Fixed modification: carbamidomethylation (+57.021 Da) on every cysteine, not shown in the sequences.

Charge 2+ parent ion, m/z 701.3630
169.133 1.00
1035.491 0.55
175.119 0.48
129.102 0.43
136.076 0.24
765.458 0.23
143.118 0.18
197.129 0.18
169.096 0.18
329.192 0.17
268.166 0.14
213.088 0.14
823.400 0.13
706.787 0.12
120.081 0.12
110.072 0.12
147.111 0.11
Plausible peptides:
  GIPVPDFAFEPGR (high)
Mods: none
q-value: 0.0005
Peak identities: 120.081 F immonium, 143.118 a2, 175.119 y1, 268.166 b3, 329.192 y3, 1035.491 y9

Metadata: The sample was obtained from Microbacterium sp. LEw-1055. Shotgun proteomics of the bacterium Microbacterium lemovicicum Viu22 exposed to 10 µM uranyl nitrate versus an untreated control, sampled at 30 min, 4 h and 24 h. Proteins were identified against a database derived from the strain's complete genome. The sample: strain: Viu22. Digestion enzyme: trypsin. Acquisition instrument: Q Exactive HF.